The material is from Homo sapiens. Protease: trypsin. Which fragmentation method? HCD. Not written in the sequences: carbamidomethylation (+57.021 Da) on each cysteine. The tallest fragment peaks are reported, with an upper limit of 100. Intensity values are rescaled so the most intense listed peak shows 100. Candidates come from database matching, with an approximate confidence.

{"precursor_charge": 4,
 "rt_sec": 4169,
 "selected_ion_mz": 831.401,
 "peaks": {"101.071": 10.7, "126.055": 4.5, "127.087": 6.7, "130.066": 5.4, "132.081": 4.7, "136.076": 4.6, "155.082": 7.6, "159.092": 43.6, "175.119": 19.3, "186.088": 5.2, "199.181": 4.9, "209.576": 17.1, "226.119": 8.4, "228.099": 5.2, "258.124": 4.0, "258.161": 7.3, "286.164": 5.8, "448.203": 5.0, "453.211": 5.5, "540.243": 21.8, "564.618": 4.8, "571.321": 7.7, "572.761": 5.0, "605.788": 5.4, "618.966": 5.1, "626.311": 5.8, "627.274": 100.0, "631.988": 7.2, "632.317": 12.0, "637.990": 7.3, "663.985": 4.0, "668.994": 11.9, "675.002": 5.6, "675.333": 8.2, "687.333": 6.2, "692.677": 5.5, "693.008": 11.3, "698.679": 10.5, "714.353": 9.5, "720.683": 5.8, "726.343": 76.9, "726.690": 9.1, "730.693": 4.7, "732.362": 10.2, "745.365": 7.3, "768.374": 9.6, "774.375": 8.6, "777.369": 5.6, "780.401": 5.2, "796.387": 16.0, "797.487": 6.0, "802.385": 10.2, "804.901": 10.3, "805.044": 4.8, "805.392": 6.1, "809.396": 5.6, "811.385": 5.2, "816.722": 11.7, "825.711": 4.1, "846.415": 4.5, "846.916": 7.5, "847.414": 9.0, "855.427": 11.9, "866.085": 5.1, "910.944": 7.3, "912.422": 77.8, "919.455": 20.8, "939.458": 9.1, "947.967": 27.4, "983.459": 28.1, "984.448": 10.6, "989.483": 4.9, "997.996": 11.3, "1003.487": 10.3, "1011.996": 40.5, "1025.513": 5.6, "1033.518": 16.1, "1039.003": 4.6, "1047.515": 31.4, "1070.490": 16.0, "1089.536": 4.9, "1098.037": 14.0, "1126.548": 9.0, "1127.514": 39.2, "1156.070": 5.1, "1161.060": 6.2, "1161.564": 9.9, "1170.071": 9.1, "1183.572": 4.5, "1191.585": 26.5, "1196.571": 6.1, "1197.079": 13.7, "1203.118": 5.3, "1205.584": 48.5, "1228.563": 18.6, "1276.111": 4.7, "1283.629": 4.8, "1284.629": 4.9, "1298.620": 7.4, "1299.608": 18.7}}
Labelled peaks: 101.071 -> a1, 127.087 -> internal PG-CO, 136.076 -> imm Y, 155.082 -> internal PG, 159.092 -> imm W, 175.119 -> y1, 186.088 -> internal QG, 258.124 -> internal AW, 448.203 -> y7-NH3²⁺, 453.211 -> y3, 540.243 -> y4, 605.788 -> b11-NH3²⁺, 627.274 -> y5, 632.317 -> b18³⁺, 675.002 -> b19³⁺, 675.333 -> b19³⁺ isotope, 698.679 -> b20³⁺, 726.343 -> y6, 732.362 -> b21³⁺, 745.365 -> y28⁴⁺, 796.387 -> b15-NH3²⁺, 804.901 -> b15²⁺, 811.385 -> b8-H2O, 846.415 -> b16-H2O²⁺, 846.916 -> b16-NH3²⁺, 847.414 -> b16-NH3²⁺ isotope, 855.427 -> b16²⁺, 866.085 -> b25³⁺, 910.944 -> b17-NH3²⁺, 912.422 -> y7, 919.455 -> b17²⁺, 947.967 -> b18²⁺, 983.459 -> y8, 1003.487 -> b19-NH3²⁺, 1011.996 -> b19²⁺, 1039.003 -> b20-NH3²⁺, 1047.515 -> b20²⁺, 1070.490 -> y9, 1098.037 -> b21²⁺, 1126.548 -> b22²⁺, 1127.514 -> y10, 1161.060 -> b23-H2O²⁺, 1161.564 -> b23-H2O²⁺ isotope, 1170.071 -> b23²⁺, 1196.571 -> b24-H2O²⁺, 1197.079 -> b24-NH3²⁺, 1205.584 -> b24²⁺, 1228.563 -> y11, 1298.620 -> b25²⁺, 1299.608 -> y12
Candidates:
* QSQQGSRGQNRPGVQTQGQATGSAWVSSYDR via the M+1 peak [90%]
Modified residues: none
Elemental formula: C135H213N49O50
Calculated mass: 3320.5631 Da
Explained intensity: 71%
Protein's organism: Homo sapiens